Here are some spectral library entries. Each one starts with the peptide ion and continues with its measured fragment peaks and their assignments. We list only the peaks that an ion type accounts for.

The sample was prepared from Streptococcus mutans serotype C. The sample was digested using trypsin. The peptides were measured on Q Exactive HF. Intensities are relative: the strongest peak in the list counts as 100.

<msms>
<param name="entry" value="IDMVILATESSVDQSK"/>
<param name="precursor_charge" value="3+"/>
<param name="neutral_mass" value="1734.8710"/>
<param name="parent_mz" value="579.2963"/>
<mz_array>1146.55 1051.48 1033.47 980.44 879.40 861.39 750.36 663.33 576.30 572.31 477.23 459.22 362.20 360.16 346.14 345.18 344.20 247.07 244.09 234.14 231.12 229.12 227.18 219.08 213.16 203.12 201.12 199.18 185.17 147.11 129.10</mz_array>
<intensity_array>11 8 22 15 31 8 100 40 46 34 64 65 26 48 49 14 35 33 9 27 23 39 11 8 12 12 29 13 13 14 59</intensity_array>
<annotation>"y11-H2O" "y10" "y10-H2O" "y9" "y8" "y8-H2O" "y7" "y6" "y5" "b5" "y4" "b4" "y3" "b3" "int DMV" "y3-NH3" "y3-H2O" "int DM" "int DQ" "y2" "int MV" "b2" "int IL" "int DM-CO" "int VI" "int MV-CO" "a2" "int IL-CO" "int VI-CO" "y1" "y1-H2O"</annotation>
</msms>
Reliability: 99%

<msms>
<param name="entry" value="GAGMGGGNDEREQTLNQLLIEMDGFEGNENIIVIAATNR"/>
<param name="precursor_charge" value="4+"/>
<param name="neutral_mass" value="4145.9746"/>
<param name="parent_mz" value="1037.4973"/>
<mz_array>2054.97 1941.87 1828.79 1715.73 1687.73 1587.65 1473.63 1445.63 1384.75 1367.71 1259.49 1213.67 1131.44 1084.65 1019.48 971.44 970.60 962.94 962.44 914.91 906.40 905.91 858.36 857.52 849.87 794.34 744.44 645.37 532.28 515.26 489.20 469.28 461.24 390.21 356.19 341.22 289.16</mz_array>
<intensity_array>7 7 6 6 2 8 11 3 16 3 8 9 5 19 2 8 17 7 3 11 9 2 12 100 9 3 81 66 61 2 3 6 37 15 6 9 6</intensity_array>
<annotation>"b20" "b19" "b18" "b17" "a17" "b16" "b15" "a15" "y13" "y13-NH3" "b13" "y11" "b12" "y10" "b20-NH3 2+" "b19 2+" "y9" "b19-NH3 2+" "b19-H2O 2+" "b18 2+" "b18-NH3 2+" "b18-H2O 2+" "b17 2+" "y8" "b17-NH3 2+" "b16 2+" "y7" "y6" "y5" "y5-NH3" "int IEMD" "int LNQL" "y4" "y3" "int LNQ" "int NII" "y2"</annotation>
</msms>
Reliability: 99%

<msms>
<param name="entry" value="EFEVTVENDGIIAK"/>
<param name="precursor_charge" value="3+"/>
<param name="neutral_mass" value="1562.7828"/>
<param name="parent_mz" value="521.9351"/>
<mz_array>859.45 842.43 841.44 730.41 713.38 616.37 606.28 588.26 505.22 501.34 487.22 444.32 406.16 400.18 388.15 376.19 331.23 330.16 312.15 287.10 286.14 284.20 277.12 259.11 249.12 230.08 229.12 218.15 211.11 201.12 200.14 171.11 147.11 130.09 129.10 120.08</mz_array>
<intensity_array>54 34 26 72 15 40 15 60 14 69 12 14 44 31 71 14 91 15 42 28 20 13 55 66 42 23 29 100 16 62 14 18 57 26 45 61</intensity_array>
<annotation>"y8" "y8-NH3" "y8-H2O" "y7" "y7-NH3" "y6" "b5" "b5-H2O" "b4" "y5" "b4-H2O" "y4" "b3" "int NDGI" "b3-H2O" "int FEV" "y3" "int EVT" "int EVT-H2O" "int NDG" "int DGI" "int GII" "b2" "b2-H2O" "a2" "int ND" "int EV" "y2" "int EV-H2O" "y2-NH3" "y2-H2O" "int GI" "y1" "y1-NH3" "y1-H2O" "F immonium"</annotation>
</msms>
Reliability: 99%

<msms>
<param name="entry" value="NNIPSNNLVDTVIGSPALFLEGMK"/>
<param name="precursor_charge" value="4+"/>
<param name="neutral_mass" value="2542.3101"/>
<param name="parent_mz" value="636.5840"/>
<mz_array>1262.67 1149.60 1005.54 867.44 837.45 754.34 724.37 577.30 526.26 503.28 464.22 413.18 342.18 335.17 316.15 298.14 243.13 229.09 212.07 187.07</mz_array>
<intensity_array>27 59 42 35 30 39 39 31 33 9 13 34 56 8 12 46 9 100 14 8</intensity_array>
<annotation>"y12" "y11" "y9" "b8" "y7" "b7" "y6" "y5" "b5" "y9 2+" "y4" "int PSNN" "b3" "y3" "int VDT" "int VDT-H2O" "int LE" "b2" "b2-NH3" "int EG"</annotation>
</msms>
Reliability: 99%

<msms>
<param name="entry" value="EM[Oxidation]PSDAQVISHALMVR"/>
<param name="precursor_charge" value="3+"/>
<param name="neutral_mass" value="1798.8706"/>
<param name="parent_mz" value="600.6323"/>
<mz_array>1153.65 1025.59 926.52 813.44 762.40 726.41 713.87 670.36 598.28 589.35 518.32 508.94 508.60 499.21 405.23 402.16 371.15 363.71 315.13 300.12 282.11 277.09 259.07 213.09 175.12</mz_array>
<intensity_array>22 49 100 99 36 37 14 11 28 37 20 11 10 36 15 10 26 10 11 42 16 17 33 28 40</intensity_array>
<annotation>"y10" "y9" "y8" "y7" "y14 2+" "y6" "y13 2+" "y12 2+" "int PSDAQV" "y5" "y4" "y14 3+ isotope" "y14 3+" "int PSDAQ" "y3" "int SDAQ" "int PSDA" "y6 2+" "int DAQ" "int PSD" "int PSD-H2O" "b2" "b2-H2O" "b2-CH4SO" "y1"</annotation>
</msms>
Reliability: 99%

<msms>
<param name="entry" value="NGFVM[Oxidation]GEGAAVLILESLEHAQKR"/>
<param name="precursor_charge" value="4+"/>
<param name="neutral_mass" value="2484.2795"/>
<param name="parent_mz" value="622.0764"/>
<mz_array>1097.56 968.51 881.50 808.33 768.42 718.91 662.87 662.37 639.37 605.83 549.29 540.29 502.31 484.77 320.19 243.14 227.18 201.12 199.18 175.12</mz_array>
<intensity_array>51 60 18 24 54 58 67 64 60 100 29 18 20 44 18 17 27 15 47 69</intensity_array>
<annotation>"y9" "y8" "y7" "b8" "y6" "y12 2+" "y11 2+ isotope" "y11 2+" "y5" "y10 2+" "y9 2+" "y9-H2O 2+" "y4" "y8 2+" "y5 2+" "int LE" "int LI" "int SL" "int LI-CO" "y1"</annotation>
</msms>
Reliability: 99%